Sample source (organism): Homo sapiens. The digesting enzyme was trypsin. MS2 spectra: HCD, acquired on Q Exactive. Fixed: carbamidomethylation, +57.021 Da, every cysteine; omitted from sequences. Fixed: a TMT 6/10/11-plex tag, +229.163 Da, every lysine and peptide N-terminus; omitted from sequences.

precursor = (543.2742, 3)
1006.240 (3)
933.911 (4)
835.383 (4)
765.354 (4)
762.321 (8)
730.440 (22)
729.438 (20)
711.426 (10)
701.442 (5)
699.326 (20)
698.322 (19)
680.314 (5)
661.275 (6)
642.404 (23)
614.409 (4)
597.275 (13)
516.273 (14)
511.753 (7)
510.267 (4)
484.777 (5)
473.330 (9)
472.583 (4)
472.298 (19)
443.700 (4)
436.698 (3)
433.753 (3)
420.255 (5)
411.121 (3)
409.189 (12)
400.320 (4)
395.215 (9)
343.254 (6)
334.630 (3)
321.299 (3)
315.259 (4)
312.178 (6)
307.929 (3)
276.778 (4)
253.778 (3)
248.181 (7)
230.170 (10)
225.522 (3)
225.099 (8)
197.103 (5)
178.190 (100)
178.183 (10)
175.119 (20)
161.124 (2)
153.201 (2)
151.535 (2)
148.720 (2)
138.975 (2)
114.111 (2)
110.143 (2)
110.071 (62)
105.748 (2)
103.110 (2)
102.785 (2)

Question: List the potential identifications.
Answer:
* LEAVSHTSDM[Oxidation]HR | 0.99

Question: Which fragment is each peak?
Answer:
175.119	y1 +R
312.178	y2 +H
661.275	y5 +SDM[Oxidation]
762.321	y6 +T
343.254	b1 +L
472.298	b2 +E
642.404	b4 +AV
729.438	b5 +S
433.753	b6(2+) +H
395.215	y3-64
597.275	y5-64
698.322	y6-64
835.383	y7-64
711.426	b5-18
315.259	a1
614.409	a4
701.442	a5
110.071	imm. H
230.170	whole tag

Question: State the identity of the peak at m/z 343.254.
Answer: The peak at m/z 343.254 is the ion b1, which here means the first residue (L), charge 1+.

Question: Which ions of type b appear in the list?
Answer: b1, b2, b4, b5 and b6.

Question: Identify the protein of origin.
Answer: Adenylyl cyclase-associated protein 1 (CAP1, Q01518), residues 18 to 29.

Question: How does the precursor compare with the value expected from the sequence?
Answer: Error in ppm: +1.3 (calculated m/z 543.2735).